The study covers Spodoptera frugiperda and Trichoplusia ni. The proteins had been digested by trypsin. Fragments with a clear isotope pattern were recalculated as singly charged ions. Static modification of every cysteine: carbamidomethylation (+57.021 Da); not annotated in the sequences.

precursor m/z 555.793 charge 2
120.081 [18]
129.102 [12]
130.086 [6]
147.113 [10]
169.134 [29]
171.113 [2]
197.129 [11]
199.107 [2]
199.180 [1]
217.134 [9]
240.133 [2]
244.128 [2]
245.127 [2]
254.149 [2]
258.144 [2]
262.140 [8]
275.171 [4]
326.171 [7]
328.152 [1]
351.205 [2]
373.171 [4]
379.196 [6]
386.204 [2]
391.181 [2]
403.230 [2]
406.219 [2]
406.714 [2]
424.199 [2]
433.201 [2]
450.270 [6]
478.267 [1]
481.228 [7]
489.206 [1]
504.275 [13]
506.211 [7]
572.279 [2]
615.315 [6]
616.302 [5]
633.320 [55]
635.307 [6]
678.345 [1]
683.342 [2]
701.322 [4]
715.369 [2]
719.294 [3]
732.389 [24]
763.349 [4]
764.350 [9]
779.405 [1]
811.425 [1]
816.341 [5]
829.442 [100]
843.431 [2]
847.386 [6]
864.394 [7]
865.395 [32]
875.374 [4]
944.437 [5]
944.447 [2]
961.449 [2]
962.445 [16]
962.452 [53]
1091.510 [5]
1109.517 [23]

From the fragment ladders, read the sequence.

Precursor m/z 555.793, charge 2+, neutral mass 1109.571 Da.

Here is the y series, read from the C-terminus and starting from water plus a proton (19.018):
y1 147.113: +128.095 = K
y2 275.171: +128.058 = Q
y3 403.230: +128.059 = Q
y4 504.275: +101.045 = T
y5 633.320: +129.045 = E
y6 732.389: +99.069 = V
y7 829.442: +97.053 = P
From the final y ion to the whole peptide (MH+): 281.14 = a gap, not read here

Take a proton (1.007) as the start and read the b series from the N-terminus:
b? 379.196: +378.189 = a gap, not read here
b? 478.267: +99.071 = V

Sequence with mass gaps: {281.14}PVETQQK.

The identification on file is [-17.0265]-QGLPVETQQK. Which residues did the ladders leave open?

281.14 Da is [-17.0265]-QGL, whose residues add up to 281.138.
The peptide's calculated mass is 1109.572 Da.

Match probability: 99%
Peak annotations: y1-H2O (129.10); y1-NH3 (130.09); y1 (147.11); internal PV-CO (169.13); internal GL (171.11); internal PV (197.13); a3 (254.15); y2-NH3 (258.14); y2 (275.17); internal PVE (326.17); a4 (351.21); b4 (379.20); y3-NH3 (386.20); y3 (403.23); y7-H2O^2 (406.22); y7-NH3^2 (406.71); a5 (450.27); b5 (478.27); y4 (504.28); y5-H2O (615.32); y5 (633.32); y6-NH3 (715.37); y6 (732.39); y7-H2O (811.43); y7 (829.44)